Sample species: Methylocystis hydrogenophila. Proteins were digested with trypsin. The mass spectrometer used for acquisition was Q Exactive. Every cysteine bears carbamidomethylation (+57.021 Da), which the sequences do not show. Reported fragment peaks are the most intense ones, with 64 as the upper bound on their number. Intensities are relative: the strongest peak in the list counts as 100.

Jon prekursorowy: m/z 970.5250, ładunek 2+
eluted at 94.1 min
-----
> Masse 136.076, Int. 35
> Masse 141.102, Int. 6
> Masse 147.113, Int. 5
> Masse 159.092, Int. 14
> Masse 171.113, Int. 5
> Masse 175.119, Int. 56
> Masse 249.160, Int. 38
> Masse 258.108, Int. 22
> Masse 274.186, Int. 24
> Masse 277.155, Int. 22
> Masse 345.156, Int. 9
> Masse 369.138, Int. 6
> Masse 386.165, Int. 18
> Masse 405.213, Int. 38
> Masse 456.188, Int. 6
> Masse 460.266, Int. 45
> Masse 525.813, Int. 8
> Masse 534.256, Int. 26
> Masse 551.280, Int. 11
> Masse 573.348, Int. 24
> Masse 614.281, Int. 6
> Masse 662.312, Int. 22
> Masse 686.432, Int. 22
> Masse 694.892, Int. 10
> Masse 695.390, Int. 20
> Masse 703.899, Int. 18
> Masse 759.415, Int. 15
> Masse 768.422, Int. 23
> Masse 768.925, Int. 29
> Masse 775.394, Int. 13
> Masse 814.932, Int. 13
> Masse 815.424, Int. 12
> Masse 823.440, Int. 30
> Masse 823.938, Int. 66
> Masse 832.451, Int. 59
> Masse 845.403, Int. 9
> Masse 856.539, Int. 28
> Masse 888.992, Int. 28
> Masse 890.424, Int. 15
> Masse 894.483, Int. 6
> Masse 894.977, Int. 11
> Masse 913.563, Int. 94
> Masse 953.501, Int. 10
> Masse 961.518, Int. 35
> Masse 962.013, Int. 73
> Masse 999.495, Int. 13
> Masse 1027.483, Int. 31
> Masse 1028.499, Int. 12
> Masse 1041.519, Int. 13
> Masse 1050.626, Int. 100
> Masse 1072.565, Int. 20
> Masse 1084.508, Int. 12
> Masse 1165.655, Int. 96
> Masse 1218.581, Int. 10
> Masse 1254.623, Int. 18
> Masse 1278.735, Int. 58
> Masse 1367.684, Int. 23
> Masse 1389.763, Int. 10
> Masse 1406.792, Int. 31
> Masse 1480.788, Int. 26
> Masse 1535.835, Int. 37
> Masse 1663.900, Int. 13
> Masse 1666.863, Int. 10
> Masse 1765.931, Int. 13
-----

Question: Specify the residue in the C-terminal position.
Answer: R = arginine.

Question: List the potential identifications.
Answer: YLQEQLDHGGLLLWVR, probability 0.99

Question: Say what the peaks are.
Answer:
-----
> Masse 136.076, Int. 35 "Imm-Y"
> Masse 141.102, Int. 6 "?"
> Masse 147.113, Int. 5 "?"
> Masse 159.092, Int. 14 "Imm-W"
> Masse 171.113, Int. 5 "internal GL"
> Masse 175.119, Int. 56 "y1"
> Masse 249.160, Int. 38 "a2"
> Masse 258.108, Int. 22 "internal QE"
> Masse 274.186, Int. 24 "y2"
> Masse 277.155, Int. 22 "b2"
> Masse 345.156, Int. 9 "?"
> Masse 369.138, Int. 6 "?"
> Masse 386.165, Int. 18 "internal QEQ"
> Masse 405.213, Int. 38 "b3"
> Masse 456.188, Int. 6 "?"
> Masse 460.266, Int. 45 "y3"
> Masse 525.813, Int. 8 "y9^2"
> Masse 534.256, Int. 26 "b4"
> Masse 551.280, Int. 11 "?"
> Masse 573.348, Int. 24 "y4"
> Masse 614.281, Int. 6 "?"
> Masse 662.312, Int. 22 "b5"
> Masse 686.432, Int. 22 "y5"
> Masse 694.892, Int. 10 "y12-H2O^2"
> Masse 695.390, Int. 20 "y12-NH3^2"
> Masse 703.899, Int. 18 "y12^2"
> Masse 759.415, Int. 15 "y13-H2O^2"
> Masse 768.422, Int. 23 "y13^2"
> Masse 768.925, Int. 29 "y13^2 isotope"
> Masse 775.394, Int. 13 "b6"
> Masse 814.932, Int. 13 "?"
> Masse 815.424, Int. 12 "?"
> Masse 823.440, Int. 30 "y14-H2O^2"
> Masse 823.938, Int. 66 "y14-NH3^2"
> Masse 832.451, Int. 59 "y14^2"
> Masse 845.403, Int. 9 "?"
> Masse 856.539, Int. 28 "y7"
> Masse 888.992, Int. 28 "y15^2"
> Masse 890.424, Int. 15 "b7"
> Masse 894.483, Int. 6 "?"
> Masse 894.977, Int. 11 "?"
> Masse 913.563, Int. 94 "y8"
> Masse 953.501, Int. 10 "?"
> Masse 961.518, Int. 35 "prec-H2O^2"
> Masse 962.013, Int. 73 "prec-NH3^2"
> Masse 999.495, Int. 13 "a8"
> Masse 1027.483, Int. 31 "b8"
> Masse 1028.499, Int. 12 "?"
> Masse 1041.519, Int. 13 "?"
> Masse 1050.626, Int. 100 "y9"
> Masse 1072.565, Int. 20 "?"
> Masse 1084.508, Int. 12 "b9"
> Masse 1165.655, Int. 96 "y10"
> Masse 1218.581, Int. 10 "?"
> Masse 1254.623, Int. 18 "b11"
> Masse 1278.735, Int. 58 "y11"
> Masse 1367.684, Int. 23 "b12"
> Masse 1389.763, Int. 10 "y12-NH3"
> Masse 1406.792, Int. 31 "y12"
> Masse 1480.788, Int. 26 "b13"
> Masse 1535.835, Int. 37 "y13"
> Masse 1663.900, Int. 13 "y14"
> Masse 1666.863, Int. 10 "b14"
> Masse 1765.931, Int. 13 "b15"
-----

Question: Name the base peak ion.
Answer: The identity of the m/z 1050.626 peak is y9: the last 9 residues (HGGLLLWVR), charge 1+.

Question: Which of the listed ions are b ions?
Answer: b2, b3, b4, b5, b6, b7, b8, b9, b11, b12, b13, b14 and b15.

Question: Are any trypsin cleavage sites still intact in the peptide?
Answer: None present.